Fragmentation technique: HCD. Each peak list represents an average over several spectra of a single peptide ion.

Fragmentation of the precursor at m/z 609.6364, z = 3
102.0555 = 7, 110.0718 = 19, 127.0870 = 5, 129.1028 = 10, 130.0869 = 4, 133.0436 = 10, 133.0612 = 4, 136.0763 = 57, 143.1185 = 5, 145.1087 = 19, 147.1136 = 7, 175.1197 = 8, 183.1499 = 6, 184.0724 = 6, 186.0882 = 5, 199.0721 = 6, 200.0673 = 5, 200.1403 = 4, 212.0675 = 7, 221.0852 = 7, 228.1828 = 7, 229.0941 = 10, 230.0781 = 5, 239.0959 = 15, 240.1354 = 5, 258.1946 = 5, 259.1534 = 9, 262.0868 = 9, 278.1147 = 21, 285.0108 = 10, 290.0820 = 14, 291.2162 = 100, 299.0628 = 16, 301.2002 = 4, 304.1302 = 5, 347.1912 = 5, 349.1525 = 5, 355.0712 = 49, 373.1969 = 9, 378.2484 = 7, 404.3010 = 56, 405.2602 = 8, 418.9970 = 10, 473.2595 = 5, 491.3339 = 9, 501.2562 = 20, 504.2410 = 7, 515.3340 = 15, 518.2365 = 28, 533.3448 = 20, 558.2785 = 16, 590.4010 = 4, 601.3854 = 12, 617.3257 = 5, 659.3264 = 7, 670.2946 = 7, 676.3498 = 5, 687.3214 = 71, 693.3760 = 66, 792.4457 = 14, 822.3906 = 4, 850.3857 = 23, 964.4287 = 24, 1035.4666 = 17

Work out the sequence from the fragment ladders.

The precursor m/z of 609.6364 at charge 3+ translates to a neutral mass of 1825.887 Da.

y series, read from the C-terminus, beginning at water plus a proton (19.018):
y1 291.2162: +272.1984 = K(+144.10)
y2 404.3010: +113.0848 = L/I
y3 533.3448: +129.0438 = E
y 693.3760: +160.0312 = possibly C + G
y 792.4457: +99.0697 = V
Delta (MH+ - last y): 1034.45 = residues not identified by this step

b ladder (N-terminus first), start = proton (1.007):
b1 259.1534: +258.1461 = N with the terminal +144.10
b2 373.1969: +114.0435 = N
b3 501.2562: +128.0593 = Q
b4 558.2785: +57.0223 = G
b5 687.3214: +129.0429 = E
b6 850.3857: +163.0643 = Y
b7 964.4287: +114.0430 = N
b8 1035.4666: +71.0379 = A

From these steps alone: [iTRAQ4plex]-NNQGEYNAV(160.0312 Da)ELK[iTRAQ4plex]. I and L are not distinguished.

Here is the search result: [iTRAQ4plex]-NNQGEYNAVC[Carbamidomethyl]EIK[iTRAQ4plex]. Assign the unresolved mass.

160.0312: C[Carbamidomethyl], 160.031 by calculation
Total: 1825.887 Da calculated, 1825.887 Da from the precursor.

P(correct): 99%
Peak identities: 102.06 [immonium E] | 133.04 [immonium C(cam)] | 136.08 [immonium Y] | 145.11 [cleaved tag] | 186.09 [internal-QG] | 259.15 [b1+] | 262.09 [internal-C[Carbamidomethyl]E-CO] | 278.11 [internal-YN] | 290.08 [internal-C[Carbamidomethyl]E] | 291.22 [y1+] | 347.19 [y4++] | 349.15 [internal-YNA] | 373.20 [b2+] | 404.30 [y2+] | 473.26 [a3+] | 501.26 [b3+] | 515.33 [y3-H2O+] | 533.34 [y3+] | 558.28 [b4+] | 659.33 [a5+] | 670.29 [b5-NH3+] | 676.35 [y4-NH3+] | 687.32 [b5+] | 693.38 [y4+] | 792.45 [y5+] | 822.39 [a6+] | 850.39 [b6+] | 964.43 [b7+] | 1035.47 [b8+]